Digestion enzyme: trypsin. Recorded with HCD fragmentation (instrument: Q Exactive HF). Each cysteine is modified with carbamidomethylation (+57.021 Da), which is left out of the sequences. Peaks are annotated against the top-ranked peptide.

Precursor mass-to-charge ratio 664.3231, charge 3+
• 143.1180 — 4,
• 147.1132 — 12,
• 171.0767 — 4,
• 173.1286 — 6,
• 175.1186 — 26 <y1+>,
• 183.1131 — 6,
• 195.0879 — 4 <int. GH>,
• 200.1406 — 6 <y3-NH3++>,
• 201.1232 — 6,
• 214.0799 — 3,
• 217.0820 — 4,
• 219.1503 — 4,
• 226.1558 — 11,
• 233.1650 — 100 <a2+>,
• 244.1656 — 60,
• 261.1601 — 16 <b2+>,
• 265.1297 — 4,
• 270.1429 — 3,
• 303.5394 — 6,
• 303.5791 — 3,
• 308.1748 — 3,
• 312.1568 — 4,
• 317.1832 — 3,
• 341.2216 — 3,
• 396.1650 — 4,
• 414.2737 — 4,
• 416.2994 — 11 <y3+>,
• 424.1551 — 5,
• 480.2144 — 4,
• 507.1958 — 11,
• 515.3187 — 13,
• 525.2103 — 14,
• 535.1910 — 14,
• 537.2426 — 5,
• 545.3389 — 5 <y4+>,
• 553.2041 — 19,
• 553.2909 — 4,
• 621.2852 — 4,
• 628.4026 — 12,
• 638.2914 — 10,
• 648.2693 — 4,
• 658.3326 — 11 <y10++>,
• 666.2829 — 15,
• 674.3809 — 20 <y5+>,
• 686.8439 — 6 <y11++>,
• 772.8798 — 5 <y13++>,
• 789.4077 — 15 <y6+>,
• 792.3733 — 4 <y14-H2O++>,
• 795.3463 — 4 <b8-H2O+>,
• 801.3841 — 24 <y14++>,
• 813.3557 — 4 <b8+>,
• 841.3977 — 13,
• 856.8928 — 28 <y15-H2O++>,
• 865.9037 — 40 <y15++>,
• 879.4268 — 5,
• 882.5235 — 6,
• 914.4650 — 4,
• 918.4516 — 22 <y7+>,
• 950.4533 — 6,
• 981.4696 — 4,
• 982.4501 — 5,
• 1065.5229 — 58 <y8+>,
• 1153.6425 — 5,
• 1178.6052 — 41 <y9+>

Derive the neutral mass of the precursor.
Mass (neutral) 1989.947 Da, computed as (m/z − 1.00728) × 3.

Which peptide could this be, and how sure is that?
FIEGGDGHLFEDEEIKR
Posterior probability: 99%

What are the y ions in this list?
y1, y3, y4, y5, y6, y7, y8, y9, y10, y11, y13, y14 and y15.

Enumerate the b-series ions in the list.
b2 and b8.

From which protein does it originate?
Periostin (POSTN, Q15063), residues 790 to 806.

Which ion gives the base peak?
Peak m/z 233.1650 -> a2+: the first 2 residues (FI), charge 1+, minus CO.